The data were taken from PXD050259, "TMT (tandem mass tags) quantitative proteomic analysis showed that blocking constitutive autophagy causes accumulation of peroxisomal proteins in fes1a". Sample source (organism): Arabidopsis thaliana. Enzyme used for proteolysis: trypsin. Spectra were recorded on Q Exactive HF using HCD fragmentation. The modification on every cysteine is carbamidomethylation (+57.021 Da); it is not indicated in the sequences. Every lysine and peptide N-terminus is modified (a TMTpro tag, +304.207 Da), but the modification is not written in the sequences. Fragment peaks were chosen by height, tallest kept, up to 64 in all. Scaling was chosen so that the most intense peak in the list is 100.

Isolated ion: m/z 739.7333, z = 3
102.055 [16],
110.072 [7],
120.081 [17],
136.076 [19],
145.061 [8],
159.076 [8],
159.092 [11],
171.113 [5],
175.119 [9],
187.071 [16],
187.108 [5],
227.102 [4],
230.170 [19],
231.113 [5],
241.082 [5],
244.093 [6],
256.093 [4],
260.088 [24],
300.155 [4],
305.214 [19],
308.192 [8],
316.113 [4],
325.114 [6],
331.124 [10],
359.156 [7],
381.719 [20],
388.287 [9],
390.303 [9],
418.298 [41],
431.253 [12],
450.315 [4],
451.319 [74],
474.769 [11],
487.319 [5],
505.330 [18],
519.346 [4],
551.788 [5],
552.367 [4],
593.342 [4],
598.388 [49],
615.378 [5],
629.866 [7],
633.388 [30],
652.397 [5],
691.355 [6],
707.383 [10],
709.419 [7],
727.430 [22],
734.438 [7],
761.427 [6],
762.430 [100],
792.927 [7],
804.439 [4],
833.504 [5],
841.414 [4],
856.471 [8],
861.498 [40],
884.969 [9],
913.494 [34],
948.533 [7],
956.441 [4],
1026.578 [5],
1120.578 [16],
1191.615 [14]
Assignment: ISQEVSGDALGEEFK, 50% or LSQEVSGDALGEEFK, 50%
Marked peaks for the first candidate:
- 102.055: imm E
- 120.081: imm F
- 145.061: int(SG)
- 159.076: int(DA-CO)
- 171.113: int(LG)
- 187.071: int(DA)
- 187.108: int(VS)
- 244.093: int(GDA)
- 260.088: int(SGD)
- 300.155: int(DAL)
- 305.214: cleaved tag
- 316.113: int(GEE)
- 331.124: int(SGDA)
- 359.156: int(VSGD)
- 390.303: a1
- 418.298: b1
- 451.319: y1
- 487.319: b2-H2O
- 505.330: b2
- 598.388: y2
- 615.378: b3-H2O
- 633.388: b3
- 709.419: y3-H2O
- 727.430: y3
- 734.438: a4
- 762.430: b4
- 833.504: a5
- 856.471: y4
- 861.498: b5
- 913.494: y5
- 948.533: b6
- 1026.578: y6
- 1120.578: b8
- 1191.615: b9